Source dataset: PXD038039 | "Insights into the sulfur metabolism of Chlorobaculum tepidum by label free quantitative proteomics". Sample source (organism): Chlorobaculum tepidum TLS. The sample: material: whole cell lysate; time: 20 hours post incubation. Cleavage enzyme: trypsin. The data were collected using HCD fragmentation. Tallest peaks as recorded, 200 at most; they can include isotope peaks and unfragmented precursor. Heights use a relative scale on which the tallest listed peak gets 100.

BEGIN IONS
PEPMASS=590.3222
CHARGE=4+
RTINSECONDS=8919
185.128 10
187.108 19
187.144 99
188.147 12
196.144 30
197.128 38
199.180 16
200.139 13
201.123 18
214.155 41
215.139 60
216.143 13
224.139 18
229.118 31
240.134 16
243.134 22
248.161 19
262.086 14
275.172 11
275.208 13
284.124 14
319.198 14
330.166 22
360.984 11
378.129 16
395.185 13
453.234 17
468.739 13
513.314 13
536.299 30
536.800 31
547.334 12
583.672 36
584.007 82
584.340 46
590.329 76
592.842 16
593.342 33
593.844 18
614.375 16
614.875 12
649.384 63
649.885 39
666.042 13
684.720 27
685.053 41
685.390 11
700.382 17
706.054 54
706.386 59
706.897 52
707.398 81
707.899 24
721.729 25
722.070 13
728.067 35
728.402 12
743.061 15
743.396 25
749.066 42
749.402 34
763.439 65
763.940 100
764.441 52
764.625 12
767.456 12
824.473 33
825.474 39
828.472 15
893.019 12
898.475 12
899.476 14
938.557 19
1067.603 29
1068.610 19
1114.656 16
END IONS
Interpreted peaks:
248.161: y2
319.198: y3
1114.656: y11
614.375: y12²⁺
828.472: y16²⁺
706.054: y21³⁺
749.066: y22³⁺
243.134: b2
700.382: y7-NH3
513.314: y10-H2O²⁺
215.139: a2
262.086: internal GGM[+15.9949]
216.143: a2 M+1
614.875: y12²⁺ M+1
706.386: y21³⁺ M+1
749.402: y22³⁺ M+1
Best candidate: IEGGM[+15.9949]AKEDAILAAVRDGIIATK [probable]
Theoretical neutral mass: 2357.2624 Da
Mass error: -1.2 ppm
Matched intensity: 19%
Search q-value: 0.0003
Protein match: Glutamine synthetase (glnA, Q8KCK4)
Protein positions: 492-514